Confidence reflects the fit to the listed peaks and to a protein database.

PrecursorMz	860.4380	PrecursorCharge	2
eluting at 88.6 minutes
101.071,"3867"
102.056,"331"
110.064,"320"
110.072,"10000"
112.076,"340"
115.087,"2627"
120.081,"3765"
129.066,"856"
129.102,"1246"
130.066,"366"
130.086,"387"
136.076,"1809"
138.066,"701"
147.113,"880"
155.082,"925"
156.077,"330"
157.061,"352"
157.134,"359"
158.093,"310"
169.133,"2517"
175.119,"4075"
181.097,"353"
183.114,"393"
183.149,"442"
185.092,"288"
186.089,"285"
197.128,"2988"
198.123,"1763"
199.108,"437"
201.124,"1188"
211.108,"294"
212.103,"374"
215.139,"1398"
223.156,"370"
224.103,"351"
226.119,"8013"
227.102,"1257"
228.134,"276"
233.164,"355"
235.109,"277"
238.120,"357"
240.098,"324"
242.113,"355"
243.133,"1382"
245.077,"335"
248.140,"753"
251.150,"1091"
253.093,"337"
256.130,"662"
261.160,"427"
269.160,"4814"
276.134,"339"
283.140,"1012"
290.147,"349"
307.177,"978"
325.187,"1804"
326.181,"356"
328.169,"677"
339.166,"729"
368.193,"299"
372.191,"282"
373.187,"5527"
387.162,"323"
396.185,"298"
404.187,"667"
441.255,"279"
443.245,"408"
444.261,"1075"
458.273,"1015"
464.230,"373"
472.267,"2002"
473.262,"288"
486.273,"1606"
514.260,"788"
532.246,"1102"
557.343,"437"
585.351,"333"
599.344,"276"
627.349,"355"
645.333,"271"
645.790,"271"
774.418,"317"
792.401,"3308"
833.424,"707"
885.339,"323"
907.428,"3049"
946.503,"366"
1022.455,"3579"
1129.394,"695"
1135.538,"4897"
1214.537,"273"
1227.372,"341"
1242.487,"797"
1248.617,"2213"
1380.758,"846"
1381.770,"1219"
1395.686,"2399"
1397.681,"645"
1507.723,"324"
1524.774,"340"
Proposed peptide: VPQFILDDFIQNDR, very high
Modifications: none; Molecular formula: C78H118N20O24; Error: -0.8 ppm; Matched intensity: 42%; From protein: ATP-dependent RNA helicase A (DHX9, Q08211); Observed mass: 1718.861 Da; Order taken from the database: V1-P2
Annotated peaks:
101.07 Q immonium
120.08 F immonium
158.09 y1-17
169.13 a2
175.12 y1
197.13 b2
290.15 y2
307.18 b3-18
325.19 b3
373.19 internal PQF
387.16 y3-17
404.19 y3
486.27 internal PQFI
532.25 y4
645.33 y5
792.40 y6
907.43 y7
1022.46 y8
1135.54 y9
1248.62 y10
1395.69 y11

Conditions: Organism of origin: Homo sapiens. Sample details: material: primary macrophages; treatment: influenza A virus infection (H3N2 Udorn); time: 6 h; extract: phosphopeptide enrichment (iron affinity); method: Q Exactive positive DDA top10 HCD, 110 min gradient. The fragments were produced by HCD.